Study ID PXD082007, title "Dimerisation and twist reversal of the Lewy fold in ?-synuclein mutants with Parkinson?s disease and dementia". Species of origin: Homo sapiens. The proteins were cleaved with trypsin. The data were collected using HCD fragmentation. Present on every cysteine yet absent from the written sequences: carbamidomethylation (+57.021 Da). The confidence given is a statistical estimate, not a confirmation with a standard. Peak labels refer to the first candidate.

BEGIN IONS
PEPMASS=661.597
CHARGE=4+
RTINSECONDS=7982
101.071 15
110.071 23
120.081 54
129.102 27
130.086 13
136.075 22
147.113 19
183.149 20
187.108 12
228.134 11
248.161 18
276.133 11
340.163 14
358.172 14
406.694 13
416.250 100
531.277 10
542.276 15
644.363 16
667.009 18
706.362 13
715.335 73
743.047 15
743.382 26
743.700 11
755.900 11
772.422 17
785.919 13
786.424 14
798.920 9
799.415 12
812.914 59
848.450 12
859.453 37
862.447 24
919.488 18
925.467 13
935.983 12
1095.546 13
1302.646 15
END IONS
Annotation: {"y1": 147.113, "y2": 248.161, "y4": 416.250, "y5": 531.277, "y6": 644.363, "y7": 772.422, "y8": 919.488, "y14²⁺": 785.919, "y15²⁺": 859.453, "b19³⁺": 743.382, "b21³⁺": 799.415, "y1-H2O": 129.102, "y1-NH3": 130.086, "internal FQ": 276.133, "immonium Q": 101.071, "immonium H": 110.071, "immonium F": 120.081, "y14²⁺ 13C": 786.424}
Matches:
1. (carb)-STAREQPIFSTRAHVFQIDPATK [35%]